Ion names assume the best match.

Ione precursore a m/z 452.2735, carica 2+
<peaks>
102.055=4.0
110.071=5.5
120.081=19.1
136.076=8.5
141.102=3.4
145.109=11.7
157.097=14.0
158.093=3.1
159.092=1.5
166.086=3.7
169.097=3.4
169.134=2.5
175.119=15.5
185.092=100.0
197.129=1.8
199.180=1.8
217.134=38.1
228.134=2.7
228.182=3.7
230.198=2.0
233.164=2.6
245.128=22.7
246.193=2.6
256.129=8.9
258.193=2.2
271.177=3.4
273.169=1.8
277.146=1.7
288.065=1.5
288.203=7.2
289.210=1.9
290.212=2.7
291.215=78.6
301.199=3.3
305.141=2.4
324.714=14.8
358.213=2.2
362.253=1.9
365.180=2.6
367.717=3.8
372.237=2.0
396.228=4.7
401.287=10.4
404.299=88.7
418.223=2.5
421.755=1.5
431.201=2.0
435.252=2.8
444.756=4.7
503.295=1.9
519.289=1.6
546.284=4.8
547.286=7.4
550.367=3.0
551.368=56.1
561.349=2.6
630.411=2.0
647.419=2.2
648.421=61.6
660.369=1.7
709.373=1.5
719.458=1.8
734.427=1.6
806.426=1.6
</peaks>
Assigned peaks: y1 291.215 | y2 404.299 | y3 551.368 | y4 648.421 | y4++ 324.714 | y5 719.458 | b2 185.092 | b3 256.129 | y4-H2O 630.411 | a2 157.097 | a3 228.134 | int. AP-CO 141.102 | int. AP 169.097 | int. PF-CO 217.134 | int. PF 245.128 | int. PFL 358.213 | immonium F 120.081 | tag ion 145.109
Rank 1: (+42.01)-AAAPFLK(+144.10) (very high, 99%)
Modifications: acetylation on the N-terminus and an iTRAQ 4-plex tag on K7; Error: -2.5 ppm; Share of listed intensity explained: 77%; Bonds covered: 5 of 6

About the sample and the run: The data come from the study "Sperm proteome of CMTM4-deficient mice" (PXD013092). This sample is of Mus musculus origin. Recorded for this sample: material: sperm; itraq mix: Cmtm4 knockout and wild type. Proteolysis: trypsin. Acquired on Q Exactive.